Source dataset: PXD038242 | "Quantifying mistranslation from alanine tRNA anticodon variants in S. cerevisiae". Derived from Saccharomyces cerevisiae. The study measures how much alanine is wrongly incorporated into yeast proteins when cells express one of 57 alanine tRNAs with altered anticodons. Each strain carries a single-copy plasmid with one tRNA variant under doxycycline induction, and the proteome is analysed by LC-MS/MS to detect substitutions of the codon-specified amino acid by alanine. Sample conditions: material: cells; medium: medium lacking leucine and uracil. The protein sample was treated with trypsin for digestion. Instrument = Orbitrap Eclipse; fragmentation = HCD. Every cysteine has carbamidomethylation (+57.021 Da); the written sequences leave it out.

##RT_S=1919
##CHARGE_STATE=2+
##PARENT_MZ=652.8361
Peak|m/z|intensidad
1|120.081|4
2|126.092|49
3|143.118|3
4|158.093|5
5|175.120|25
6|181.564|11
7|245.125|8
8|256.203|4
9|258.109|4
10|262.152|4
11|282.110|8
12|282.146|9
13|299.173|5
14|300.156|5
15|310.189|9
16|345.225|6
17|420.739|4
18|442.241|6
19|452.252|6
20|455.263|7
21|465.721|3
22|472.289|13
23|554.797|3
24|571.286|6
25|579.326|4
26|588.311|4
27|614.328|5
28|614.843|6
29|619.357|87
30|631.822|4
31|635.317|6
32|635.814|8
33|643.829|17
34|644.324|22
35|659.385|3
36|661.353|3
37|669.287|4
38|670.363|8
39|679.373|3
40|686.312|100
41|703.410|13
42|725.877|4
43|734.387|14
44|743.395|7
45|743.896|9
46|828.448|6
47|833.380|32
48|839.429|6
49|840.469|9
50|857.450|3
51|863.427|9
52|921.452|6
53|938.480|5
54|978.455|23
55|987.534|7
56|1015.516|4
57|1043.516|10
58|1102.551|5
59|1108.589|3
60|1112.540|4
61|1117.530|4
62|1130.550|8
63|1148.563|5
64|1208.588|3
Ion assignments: 120.081 is Imm-F; 126.092 is Imm-K(ac)-NH3; 143.118 is a_1; 158.093 is y_1-NH3; 175.120 is y_1; 245.125 is y_2-NH3; 262.152 is y_2; 310.189 is b_2-NH3; 442.241 is b_3; 455.263 is y_4-NH3; 465.721 is b_7²⁺; 472.289 is y_4; 571.286 is b_4; 619.357 is y_5; 643.829 is precursor-H2O²⁺; 644.324 is precursor-NH3²⁺; 669.287 is b_5-NH3; 686.312 is b_5; 734.387 is y_6; 833.380 is b_6; 863.427 is y_7; 978.455 is y_8; 1015.516 is a_8; 1043.516 is b_8; 1102.551 is a_9; 1112.540 is b_9-H2O; 1117.530 is y_9-NH3; 1130.550 is b_9
Best match: K(+42.01)RDEDFPLSR [0.98]
Mods: acetylation on K1; Theoretical neutral mass: 1303.6521 Da; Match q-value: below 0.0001; Protein's organism: Saccharomyces cerevisiae; Observed mass: 1303.658 Da